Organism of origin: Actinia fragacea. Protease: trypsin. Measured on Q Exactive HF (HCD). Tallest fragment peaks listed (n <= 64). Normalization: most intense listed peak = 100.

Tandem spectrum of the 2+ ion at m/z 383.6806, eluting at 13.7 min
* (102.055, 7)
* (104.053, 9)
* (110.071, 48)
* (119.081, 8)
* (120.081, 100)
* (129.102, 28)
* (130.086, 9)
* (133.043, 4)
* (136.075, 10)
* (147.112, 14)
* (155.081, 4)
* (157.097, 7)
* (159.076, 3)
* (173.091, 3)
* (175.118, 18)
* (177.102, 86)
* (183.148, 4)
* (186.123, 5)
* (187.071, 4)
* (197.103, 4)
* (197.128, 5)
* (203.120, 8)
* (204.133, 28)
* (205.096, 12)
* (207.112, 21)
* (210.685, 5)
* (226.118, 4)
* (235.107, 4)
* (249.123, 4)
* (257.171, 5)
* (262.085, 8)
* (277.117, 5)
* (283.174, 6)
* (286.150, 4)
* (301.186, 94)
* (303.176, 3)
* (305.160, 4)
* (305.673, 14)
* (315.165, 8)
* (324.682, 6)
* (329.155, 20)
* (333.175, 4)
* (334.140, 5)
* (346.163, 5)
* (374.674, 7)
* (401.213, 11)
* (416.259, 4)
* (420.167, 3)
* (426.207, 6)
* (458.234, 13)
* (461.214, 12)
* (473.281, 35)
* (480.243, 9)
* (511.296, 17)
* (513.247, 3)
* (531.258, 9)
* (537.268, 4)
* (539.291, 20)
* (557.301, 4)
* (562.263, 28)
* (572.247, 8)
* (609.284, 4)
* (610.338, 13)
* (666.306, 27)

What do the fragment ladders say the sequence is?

A neutral mass of 765.347 Da follows from the precursor at m/z 383.6806 with charge 2+.

The y series is read from the C-terminus and starts from water plus a proton (19.018):
y1 147.112: +128.094 = K
y2 204.133: +57.021 = G
y3 301.186: +97.053 = P
y4 461.214: +160.028 = C(+57.02)
y5 562.263: +101.049 = T
End of the y ladder to MH+: 204.09 = a gap (could be F + G, in either order)

Reading, N- to C-terminus: [204.09 Da]TC(+57.02)PGK (unresolved stretches are given as masses).

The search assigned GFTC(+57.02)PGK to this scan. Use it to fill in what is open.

204.09 Da is GF, whose residues add up to 204.090.
Total: 765.348 Da calculated, 765.347 Da from the precursor.

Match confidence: high, 98%
Peak annotations: 120.081 = immonium F; 301.186 = y3; 177.102 = a2; 562.263 = y5; 204.133 = y2; 129.102 = y1-H2O; 147.112 = y1; 461.214 = y4; 205.096 = b2; 130.086 = y1-NH3; 262.085 = TC(+57.02) internal; 374.674 = precursor-H2O^2+; 283.174 = y3-H2O; 346.163 = y6-H2O^2+; 186.123 = y2-H2O; 133.043 = immonium C(cam); 249.123 = FT internal; 155.081 = PG internal